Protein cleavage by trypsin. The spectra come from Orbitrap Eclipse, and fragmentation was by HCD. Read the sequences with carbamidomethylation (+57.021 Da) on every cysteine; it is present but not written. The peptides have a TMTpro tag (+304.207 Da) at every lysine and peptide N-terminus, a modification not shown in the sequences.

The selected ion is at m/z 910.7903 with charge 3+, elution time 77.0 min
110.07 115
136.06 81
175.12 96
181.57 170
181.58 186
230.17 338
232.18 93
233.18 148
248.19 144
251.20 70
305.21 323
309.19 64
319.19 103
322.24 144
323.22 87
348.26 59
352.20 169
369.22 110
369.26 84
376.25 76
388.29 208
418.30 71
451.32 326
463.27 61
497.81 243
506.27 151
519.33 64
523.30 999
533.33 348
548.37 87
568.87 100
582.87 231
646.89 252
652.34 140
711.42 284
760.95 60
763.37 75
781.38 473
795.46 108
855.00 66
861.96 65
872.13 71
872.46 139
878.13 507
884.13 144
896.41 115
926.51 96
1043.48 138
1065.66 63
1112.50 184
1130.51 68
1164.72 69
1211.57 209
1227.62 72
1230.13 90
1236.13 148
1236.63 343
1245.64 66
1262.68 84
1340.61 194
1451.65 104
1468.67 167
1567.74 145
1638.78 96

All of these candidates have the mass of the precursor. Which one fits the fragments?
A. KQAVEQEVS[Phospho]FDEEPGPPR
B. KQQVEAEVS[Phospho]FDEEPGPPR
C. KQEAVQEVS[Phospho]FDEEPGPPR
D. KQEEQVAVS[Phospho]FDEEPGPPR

Result: C, KQEAVQEVS[Phospho]FDEEPGPPR.

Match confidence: very high, 99%
Marked peaks:
175.12,y1
305.21,tag ion
352.20,y3-NH3
369.22,y3
369.26,b1++
497.81,b3++
506.27,y5-NH3
523.30,y5
533.33,b4++
582.87,b5++
646.89,b6++
652.34,y6
711.42,b7++
760.95,b8++
763.37,y7-H2O
781.38,y7
795.46,b9-H3PO4++
878.13,precursor-H3PO4+++
896.41,y8
926.51,b11-H3PO4++
1043.48,y9
1065.66,b4
1112.50,y10-H3PO4
1164.72,b5
1211.57,y11-H3PO4
1340.61,y12-H3PO4
1468.67,y13-H3PO4
1567.74,y14-H3PO4
1638.78,y15-H3PO4